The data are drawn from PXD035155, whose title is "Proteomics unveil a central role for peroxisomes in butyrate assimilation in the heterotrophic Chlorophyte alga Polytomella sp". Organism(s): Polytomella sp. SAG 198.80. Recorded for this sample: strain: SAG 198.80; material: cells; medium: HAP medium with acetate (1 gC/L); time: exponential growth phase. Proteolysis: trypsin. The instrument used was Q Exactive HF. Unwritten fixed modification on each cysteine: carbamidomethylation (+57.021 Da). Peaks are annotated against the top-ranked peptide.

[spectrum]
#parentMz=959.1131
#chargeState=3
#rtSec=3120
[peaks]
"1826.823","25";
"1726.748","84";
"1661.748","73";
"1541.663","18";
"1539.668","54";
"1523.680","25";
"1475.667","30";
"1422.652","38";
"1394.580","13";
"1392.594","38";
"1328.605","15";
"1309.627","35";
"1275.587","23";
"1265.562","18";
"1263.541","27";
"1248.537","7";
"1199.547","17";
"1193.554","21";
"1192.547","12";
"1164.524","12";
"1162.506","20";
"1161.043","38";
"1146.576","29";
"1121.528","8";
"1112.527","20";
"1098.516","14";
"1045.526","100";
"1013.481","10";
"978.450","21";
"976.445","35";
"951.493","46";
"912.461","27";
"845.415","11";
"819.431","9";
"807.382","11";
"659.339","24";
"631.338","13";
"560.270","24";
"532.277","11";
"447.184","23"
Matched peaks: y8 976.445, y10 1162.506, y11 1263.541, y12 1392.594, y13 1539.668, y20++ 1192.547, y10-CH4SO 1098.516, y12-CH4SO 1328.605, y13-CH4SO 1475.667, y14-CH4SO 1661.748
Peptide matches:
1) GLSYAPYADLVWFETGEPNM(+15.99)DEARK [90%]
Modifications: oxidation on M20
Elemental formula: C129H187N31O42S
Monoisotopic mass: 2874.3171 Da
Mass error: +0.1 ppm
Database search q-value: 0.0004
Residues whose order the peaks leave open: G1-A5, P6-W12, G16-E17, P18-K25